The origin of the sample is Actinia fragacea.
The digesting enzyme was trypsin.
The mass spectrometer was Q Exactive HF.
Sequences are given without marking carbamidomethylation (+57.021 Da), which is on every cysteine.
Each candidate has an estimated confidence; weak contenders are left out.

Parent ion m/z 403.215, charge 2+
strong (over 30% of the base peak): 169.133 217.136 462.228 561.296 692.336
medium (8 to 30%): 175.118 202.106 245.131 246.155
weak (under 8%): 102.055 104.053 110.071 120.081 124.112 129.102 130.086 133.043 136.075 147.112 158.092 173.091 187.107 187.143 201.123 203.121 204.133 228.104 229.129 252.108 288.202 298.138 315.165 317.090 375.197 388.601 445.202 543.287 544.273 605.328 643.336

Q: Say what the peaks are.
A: 561.30 y5, 217.14 a2, 462.23 y4, 692.34 y6, 246.16 y2, 245.13 b2, 175.12 y1, 104.05 imm(M), 229.13 y2-NH3, 375.20 y3, 543.29 y5-H2O, 187.11 int VS, 102.06 imm(E), 445.20 y4-NH3, 544.27 y5-NH3, 158.09 y1-NH3

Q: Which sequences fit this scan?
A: LMVSEAR 99%

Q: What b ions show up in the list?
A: b2.

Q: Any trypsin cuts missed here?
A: No.